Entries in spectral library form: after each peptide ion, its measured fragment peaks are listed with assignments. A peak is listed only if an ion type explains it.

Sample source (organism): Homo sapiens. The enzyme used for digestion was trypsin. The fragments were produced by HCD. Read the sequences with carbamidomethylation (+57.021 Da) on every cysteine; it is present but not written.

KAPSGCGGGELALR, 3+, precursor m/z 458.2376
102.06 26 immonium E
112.09 13 immonium R-NH3
133.04 31 immonium C(cam)
158.09 14 y1-NH3
175.12 100 y1
183.11 7 b2-NH3
200.14 11 b2
242.11 7 int. PSG
244.09 6 int. GGE
270.19 6 y2-H2O
271.18 7 y2-NH3
288.20 21 y2
359.24 60 y3
402.14 9 int. PSGC
441.25 7 b5
472.32 57 y4
601.37 12 y5
658.39 16 y6
715.41 12 y7
772.34 7 b9
772.43 24 y8
901.38 11 b10
Confidence in the match: 99%

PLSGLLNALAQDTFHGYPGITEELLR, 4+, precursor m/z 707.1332
120.08 100 immonium F
136.08 64 immonium Y
155.08 18 int. PG
157.13 16 int. AL-CO
173.13 24 int. LS-CO
175.12 44 y1
183.11 16 int. LS-H2O
183.15 32 a2
185.13 30 int. AL
199.18 24 int. LL-CO
201.12 76 int. LS
203.10 17 int. TE-CO
211.14 21 b2
227.18 16 int. LL
228.13 21 int. LN
231.10 16 int. TE
288.20 25 y2
355.20 16 b4
401.29 33 y3
440.29 26 a5
468.28 47 b5
514.29 25 y9++
530.33 60 y4
581.37 32 b6
659.38 53 y5
678.38 26 b7-NH3
695.41 42 b7
749.43 24 b8-NH3
760.42 99 y6
766.45 71 b8
874.43 19 y15++
929.96 27 y16-NH3++
938.46 20 y16++
973.98 69 y17++
977.00 19 b19++
1027.58 82 y9
1030.53 21 y18++
1247.66 35 y11
Confidence in the match: 99%